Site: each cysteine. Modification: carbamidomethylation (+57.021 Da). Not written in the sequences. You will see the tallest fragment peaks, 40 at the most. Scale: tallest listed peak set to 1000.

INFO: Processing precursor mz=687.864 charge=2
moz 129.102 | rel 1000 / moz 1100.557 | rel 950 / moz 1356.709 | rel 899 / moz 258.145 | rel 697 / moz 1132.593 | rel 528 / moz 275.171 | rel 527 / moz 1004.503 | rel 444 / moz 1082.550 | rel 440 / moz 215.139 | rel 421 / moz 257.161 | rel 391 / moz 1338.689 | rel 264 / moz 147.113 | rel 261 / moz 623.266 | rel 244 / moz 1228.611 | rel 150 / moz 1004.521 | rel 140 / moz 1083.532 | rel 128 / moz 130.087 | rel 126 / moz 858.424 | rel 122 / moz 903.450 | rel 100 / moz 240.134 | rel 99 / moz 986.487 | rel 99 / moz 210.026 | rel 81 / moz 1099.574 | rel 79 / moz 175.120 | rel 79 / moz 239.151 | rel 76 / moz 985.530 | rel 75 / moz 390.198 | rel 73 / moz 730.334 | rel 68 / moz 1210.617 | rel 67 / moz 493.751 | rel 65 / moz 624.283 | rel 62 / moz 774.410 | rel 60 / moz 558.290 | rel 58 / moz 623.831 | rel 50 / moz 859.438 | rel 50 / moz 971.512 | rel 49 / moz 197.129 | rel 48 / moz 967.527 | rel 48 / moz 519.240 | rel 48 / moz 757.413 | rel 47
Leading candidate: EIKTERVEDQK, secure
Calculated monoisotopic mass: 1373.7151 Da
Bond coverage: 9 of 10
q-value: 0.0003
Observed mass: 1373.713 Da
Order taken from the database: E1-I2
Peak annotations: y1-H2O at 129.102 | y1-NH3 at 130.087 | y1 at 147.113 | a2 at 215.139 | y2-H2O at 257.161 | y2-NH3 at 258.145 | y2 at 275.171 | y3 at 390.198 | y8-H2O(2+) at 493.751 | y4 at 519.240 | y9-NH3(2+) at 558.290 | b6 at 757.413 | y6 at 774.410 | y7 at 903.450 | b8-H2O at 967.527 | b8 at 985.530 | y8-H2O at 986.487 | y8 at 1004.503 | b9-H2O at 1082.550 | b9-NH3 at 1083.532 | b9 at 1100.557 | y9 at 1132.593 | b10-H2O at 1210.617 | b10 at 1228.611

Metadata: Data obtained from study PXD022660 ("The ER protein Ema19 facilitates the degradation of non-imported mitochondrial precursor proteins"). The study's record names Chlamydomonas reinhardtii and Saccharomyces cerevisiae. Recorded for this sample: material: cell lysate; medium: full medium with 2% glucose; extract: GFP-Trap co-immunoprecipitation, on-bead tryptic digest. The proteins were cleaved with trypsin. Analysis was carried out on Q Exactive HF. Fragments with a clear isotope pattern were recalculated as singly charged ions.